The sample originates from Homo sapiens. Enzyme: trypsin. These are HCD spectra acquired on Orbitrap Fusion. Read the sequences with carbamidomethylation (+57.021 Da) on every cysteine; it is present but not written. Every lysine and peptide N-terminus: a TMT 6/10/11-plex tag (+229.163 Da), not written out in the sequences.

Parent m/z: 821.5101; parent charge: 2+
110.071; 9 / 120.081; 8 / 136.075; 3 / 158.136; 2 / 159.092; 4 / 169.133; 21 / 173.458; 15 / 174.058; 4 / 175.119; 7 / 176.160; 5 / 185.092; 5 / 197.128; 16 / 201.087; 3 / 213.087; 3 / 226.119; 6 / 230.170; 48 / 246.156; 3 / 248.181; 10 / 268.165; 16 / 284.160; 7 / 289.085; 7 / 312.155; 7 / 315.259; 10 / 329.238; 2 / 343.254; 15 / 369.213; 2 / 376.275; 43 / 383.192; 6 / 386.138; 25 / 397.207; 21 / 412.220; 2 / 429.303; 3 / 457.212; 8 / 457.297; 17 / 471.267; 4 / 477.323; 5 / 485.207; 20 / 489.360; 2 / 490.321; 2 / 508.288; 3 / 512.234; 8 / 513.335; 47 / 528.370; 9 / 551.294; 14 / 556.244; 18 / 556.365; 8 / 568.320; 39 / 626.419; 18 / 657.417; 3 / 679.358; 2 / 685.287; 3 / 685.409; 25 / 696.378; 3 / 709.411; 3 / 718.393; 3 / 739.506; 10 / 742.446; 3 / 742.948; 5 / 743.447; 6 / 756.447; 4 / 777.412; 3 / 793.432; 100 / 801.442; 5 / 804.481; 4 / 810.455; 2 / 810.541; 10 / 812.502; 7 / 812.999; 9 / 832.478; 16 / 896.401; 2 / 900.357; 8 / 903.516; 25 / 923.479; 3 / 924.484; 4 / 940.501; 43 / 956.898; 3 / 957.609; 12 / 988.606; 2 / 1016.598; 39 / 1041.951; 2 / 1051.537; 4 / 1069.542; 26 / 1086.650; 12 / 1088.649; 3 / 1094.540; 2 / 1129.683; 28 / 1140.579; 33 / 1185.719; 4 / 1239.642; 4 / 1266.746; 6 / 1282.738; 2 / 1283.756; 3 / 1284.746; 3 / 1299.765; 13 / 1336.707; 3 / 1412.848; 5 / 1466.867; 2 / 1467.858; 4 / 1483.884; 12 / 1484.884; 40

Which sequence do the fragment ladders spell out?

For the precursor at m/z 821.5101 in charge state 2+, the neutral mass is 1641.006 Da.

Start at 19.018 (water plus a proton) and follow the y series from the C-terminus:
y1 376.275: +357.257 = K(+229.16)
y2 513.335: +137.060 = H
y3 626.419: +113.084 = L/I
y4 739.506: +113.087 = L/I
y5 810.541: +71.035 = A
y6 957.609: +147.068 = F
y7 1086.650: +129.041 = E
y8 1185.719: +99.069 = V
y9 1299.765: +114.046 = N
From the end of the y ladder to the whole peptide (MH+): 342.25 = L/I with the terminal +229.16

b fragments, read from the N-terminus, starting with one proton (1.007):
b1 343.254: +342.247 = L/I with the terminal +229.16
b2 457.297: +114.043 = N
b3 556.365: +99.068 = V
b4 685.409: +129.044 = E
b5 832.478: +147.069 = F
b6 903.516: +71.038 = A
b7 1016.598: +113.082 = L/I
b8 1129.683: +113.085 = L/I
b9 1266.746: +137.063 = H
Whole peptide (MH+, less water) minus the last b ion: 357.26 = K(+229.16)

The assignment is LNVEFALIHK, and calculation gives its mass as 1641.002 Da. Note that the steps do not separate L from I.

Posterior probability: 0.99
Peak identities: 110.071 -> immonium H, 120.081 -> immonium F, 230.170 -> cleaved tag, 315.259 -> a1, 343.254 -> b1, 376.275 -> y1, 429.303 -> a2, 457.297 -> b2, 513.335 -> y2, 528.370 -> a3, 556.365 -> b3, 626.419 -> y3, 657.417 -> a4, 685.409 -> b4, 739.506 -> y4, 804.481 -> a5, 810.541 -> y5, 812.502 -> prec-H2O²⁺, 812.999 -> prec-NH3²⁺, 832.478 -> b5, 903.516 -> b6, 957.609 -> y6, 988.606 -> a7, 1016.598 -> b7, 1086.650 -> y7, 1129.683 -> b8, 1185.719 -> y8, 1266.746 -> b9, 1282.738 -> y9-NH3, 1299.765 -> y9